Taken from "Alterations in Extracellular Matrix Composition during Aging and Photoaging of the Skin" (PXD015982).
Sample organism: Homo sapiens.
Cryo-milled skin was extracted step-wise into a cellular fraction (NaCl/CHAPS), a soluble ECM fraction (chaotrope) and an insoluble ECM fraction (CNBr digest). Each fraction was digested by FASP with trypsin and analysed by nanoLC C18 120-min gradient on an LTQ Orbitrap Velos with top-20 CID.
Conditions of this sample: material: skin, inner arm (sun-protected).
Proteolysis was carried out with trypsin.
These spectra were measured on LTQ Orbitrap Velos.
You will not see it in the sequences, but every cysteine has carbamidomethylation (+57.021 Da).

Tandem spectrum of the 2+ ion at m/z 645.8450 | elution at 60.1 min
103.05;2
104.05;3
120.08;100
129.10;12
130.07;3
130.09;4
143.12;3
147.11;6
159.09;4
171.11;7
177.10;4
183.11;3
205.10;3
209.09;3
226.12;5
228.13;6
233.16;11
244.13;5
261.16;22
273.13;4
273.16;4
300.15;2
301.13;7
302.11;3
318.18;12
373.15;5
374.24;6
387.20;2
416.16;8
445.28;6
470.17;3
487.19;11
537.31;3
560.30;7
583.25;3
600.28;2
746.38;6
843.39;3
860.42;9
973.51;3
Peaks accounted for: 120.08: immonium F, 129.10: y1-H2O, 130.09: y1-NH3, 143.12: a2, 147.11: y1, 159.09: immonium W, 171.11: b2, 177.10: internal GF-CO, 205.10: internal GF, 228.13: internal IN, 244.13: y2-NH3, 261.16: y2, 273.13: internal NW-CO, 300.15: internal DAI, 301.13: internal NW, 302.11: internal WD, 318.18: b3, 373.15: internal WDA, 374.24: y3, 416.16: internal NWD, 445.28: y4, 487.19: internal NWDA, 560.30: y5, 746.38: y6, 843.39: y7-NH3, 860.42: y7, 973.51: y8
Top candidate: LGFINWDAINK
How sure: 99%
Also possible: n/a
Modified residues: none; Elemental formula: C61H91N15O16; Calculated mass: 1289.6768 Da; Precursor mass error: -1.1 ppm; Bonds covered: 9 of 10; From protein: Dermokine (DMKN, Q6E0U4); Location: 368-378; Order not fixed by the main ion series: L1-G2